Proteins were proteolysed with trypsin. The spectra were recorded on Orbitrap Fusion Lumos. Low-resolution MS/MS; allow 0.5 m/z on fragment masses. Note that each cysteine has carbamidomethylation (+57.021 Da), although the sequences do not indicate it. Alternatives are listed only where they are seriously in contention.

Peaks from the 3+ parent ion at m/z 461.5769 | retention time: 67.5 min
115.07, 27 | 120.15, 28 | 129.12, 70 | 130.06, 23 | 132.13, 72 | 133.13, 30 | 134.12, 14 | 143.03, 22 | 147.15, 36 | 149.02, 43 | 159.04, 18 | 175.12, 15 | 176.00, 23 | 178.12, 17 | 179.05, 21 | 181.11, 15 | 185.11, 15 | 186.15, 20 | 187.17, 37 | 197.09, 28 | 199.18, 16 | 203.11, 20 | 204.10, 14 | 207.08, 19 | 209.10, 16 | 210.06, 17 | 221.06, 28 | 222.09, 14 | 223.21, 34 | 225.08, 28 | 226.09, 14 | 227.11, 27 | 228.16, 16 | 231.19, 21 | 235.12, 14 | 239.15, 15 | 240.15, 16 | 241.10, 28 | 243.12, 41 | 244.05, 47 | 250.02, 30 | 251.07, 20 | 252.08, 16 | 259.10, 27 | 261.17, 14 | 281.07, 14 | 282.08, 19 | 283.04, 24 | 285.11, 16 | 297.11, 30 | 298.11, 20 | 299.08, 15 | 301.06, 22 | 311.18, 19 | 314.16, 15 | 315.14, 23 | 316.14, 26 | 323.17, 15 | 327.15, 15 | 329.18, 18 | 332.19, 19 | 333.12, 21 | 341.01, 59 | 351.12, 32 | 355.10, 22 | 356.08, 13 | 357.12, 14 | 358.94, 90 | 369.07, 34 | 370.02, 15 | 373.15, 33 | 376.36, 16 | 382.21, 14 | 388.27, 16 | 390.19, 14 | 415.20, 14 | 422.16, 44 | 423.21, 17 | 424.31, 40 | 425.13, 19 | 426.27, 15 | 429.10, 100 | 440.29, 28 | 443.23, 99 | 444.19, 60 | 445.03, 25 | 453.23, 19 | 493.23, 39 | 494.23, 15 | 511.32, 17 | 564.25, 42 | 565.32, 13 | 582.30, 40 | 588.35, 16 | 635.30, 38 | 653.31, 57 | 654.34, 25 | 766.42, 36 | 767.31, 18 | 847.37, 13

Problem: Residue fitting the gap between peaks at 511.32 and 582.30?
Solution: Peak-to-peak difference 70.98; matches alanine (A), residue mass 71.04.

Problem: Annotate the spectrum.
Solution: 132.13 [y1]; 209.10 [b2-H2O]; 227.11 [b2]; 261.17 [y2]; 327.15 [b8^2+]; 351.12 [b4-H2O]; 369.07 [b4]; 390.19 [y3]; 440.29 [b5 or b10^2+]; 493.23 [b6-H2O]; 494.23 [b6-H2O iso1]; 511.32 [b6]; 582.30 [b7]; 653.31 [b8]; 654.34 [b8 iso1]; 766.42 [b9]; 767.31 [b9 iso1]

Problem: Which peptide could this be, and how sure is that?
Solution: EPAAAAAALLGGEEI [very strong]

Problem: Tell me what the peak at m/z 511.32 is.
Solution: The peak at m/z 511.32 belongs to b6, i.e. the first 6 residues (EPAAAA), charge 1+.

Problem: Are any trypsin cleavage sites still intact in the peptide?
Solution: None were missed.

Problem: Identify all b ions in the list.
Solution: b2, b4, b6, b7, b8 and b9.